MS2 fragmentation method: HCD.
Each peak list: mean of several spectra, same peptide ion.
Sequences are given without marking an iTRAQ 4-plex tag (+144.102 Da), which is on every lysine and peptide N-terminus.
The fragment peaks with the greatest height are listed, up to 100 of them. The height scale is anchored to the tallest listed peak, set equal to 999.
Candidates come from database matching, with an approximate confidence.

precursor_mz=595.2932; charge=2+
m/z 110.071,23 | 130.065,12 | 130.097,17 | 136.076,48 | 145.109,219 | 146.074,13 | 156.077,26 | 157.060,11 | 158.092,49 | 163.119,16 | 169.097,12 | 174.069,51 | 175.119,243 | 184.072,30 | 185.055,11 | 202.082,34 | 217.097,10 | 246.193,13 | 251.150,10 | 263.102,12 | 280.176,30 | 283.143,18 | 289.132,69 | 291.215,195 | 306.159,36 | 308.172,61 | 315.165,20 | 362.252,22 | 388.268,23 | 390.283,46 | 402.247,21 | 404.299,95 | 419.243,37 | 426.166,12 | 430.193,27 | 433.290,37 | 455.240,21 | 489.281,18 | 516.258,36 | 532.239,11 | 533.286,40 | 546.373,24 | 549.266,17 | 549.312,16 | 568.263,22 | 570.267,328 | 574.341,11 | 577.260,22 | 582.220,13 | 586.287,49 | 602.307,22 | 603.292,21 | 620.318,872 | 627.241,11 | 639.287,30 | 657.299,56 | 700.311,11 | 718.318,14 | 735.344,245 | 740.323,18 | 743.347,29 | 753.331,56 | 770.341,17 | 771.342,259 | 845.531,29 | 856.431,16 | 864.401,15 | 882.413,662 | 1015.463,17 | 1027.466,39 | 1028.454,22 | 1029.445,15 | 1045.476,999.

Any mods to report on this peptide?
No, none to report.

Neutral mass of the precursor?
Mass (neutral) 1188.572 Da, computed as (m/z − 1.00728) × 2.

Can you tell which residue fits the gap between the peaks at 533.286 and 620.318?
The distance between the peaks is 87.032, which fits the residue mass of serine (S), 87.032.

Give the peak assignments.
175.119: y1+ +R; 306.159: y2+ +M; 419.243: y3+ +I; 533.286: y4+ +N; 620.318: y5+ +S; 735.344: y6+ +D; 882.413: y7+ +F; 308.172: b1+ +Y; 455.240: b2+ +F; 570.267: b3+ +D; 657.299: b4+ +S; 771.342: b5+ +N; 1015.463: b7+ +IM; 158.092: y1-NH3+; 289.132: y2-NH3+; 516.258: y4-NH3+; 602.307: y5-H2O+; 603.292: y5-NH3+; 718.318: y6-NH3+; 864.401: y7-H2O+; 639.287: b4-H2O+; 753.331: b5-H2O+; 280.176: a1+; 743.347: a5+; 586.287: precursor-H2O++; 184.072: internal-SN-H2O; 202.082: internal-SN; 263.102: internal-FD; 315.165: internal-SNI; 430.193: internal-DSNI; 136.076: imm Y; 145.109: tag ion

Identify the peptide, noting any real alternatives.
YFDSNIMR - firm